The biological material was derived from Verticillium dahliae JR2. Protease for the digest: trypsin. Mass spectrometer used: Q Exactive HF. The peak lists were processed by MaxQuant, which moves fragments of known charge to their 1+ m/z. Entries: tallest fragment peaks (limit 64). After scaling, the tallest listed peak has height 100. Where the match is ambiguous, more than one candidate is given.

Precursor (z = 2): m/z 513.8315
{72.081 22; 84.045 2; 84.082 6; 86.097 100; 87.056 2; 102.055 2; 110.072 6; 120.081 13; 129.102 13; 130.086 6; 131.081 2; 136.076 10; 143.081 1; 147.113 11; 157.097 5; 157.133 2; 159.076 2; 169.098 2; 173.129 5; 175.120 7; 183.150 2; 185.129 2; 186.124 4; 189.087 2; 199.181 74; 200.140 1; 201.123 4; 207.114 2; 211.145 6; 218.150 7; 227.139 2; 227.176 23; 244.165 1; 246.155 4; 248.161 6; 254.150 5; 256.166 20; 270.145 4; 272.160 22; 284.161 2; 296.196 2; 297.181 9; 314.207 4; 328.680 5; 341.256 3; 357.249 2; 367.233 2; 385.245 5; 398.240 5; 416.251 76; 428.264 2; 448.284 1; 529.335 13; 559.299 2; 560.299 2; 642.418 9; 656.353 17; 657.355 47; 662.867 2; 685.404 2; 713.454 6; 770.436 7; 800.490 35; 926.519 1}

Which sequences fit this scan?
LLSAIIPATK (confidence 0.99)

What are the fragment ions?
147.113  y1 +K
248.161  y2 +T
416.251  y4 +PA
529.335  y5 +I
642.418  y6 +I
713.454  y7 +A
800.490  y8 +S
227.176  b2 +LL
314.207  b3 +S
385.245  b4 +A
129.102  y1-H2O
130.086  y1-NH3
398.240  y4-H2O
256.166  y5-H2O²⁺
448.284  y9-H2O²⁺
296.196  b3-H2O
367.233  b4-H2O
199.181  a2
357.249  a4
131.081  SA-CO internal
157.133  AI-CO internal
159.076  SA internal
169.098  PA internal
173.129  LS-CO internal
183.150  IP-CO internal
185.129  AI internal
201.123  LS internal
211.145  IP internal
254.150  LSA-H2O internal
270.145  PAT internal
272.160  LSA internal
84.082  imm K-NH3
86.097  imm L/I

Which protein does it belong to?
Importin N-terminal domain-containing protein (BJF96_g6215, A0A2J8FCX7), residues 699 to 708.

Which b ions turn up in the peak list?
b2, b3 and b4.

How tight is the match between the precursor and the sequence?
We calculate m/z 513.8315, so the error is 0.0 ppm.

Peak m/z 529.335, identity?
What appears at m/z 529.335 is y5, namely the last 5 residues (IPATK), charge 1+.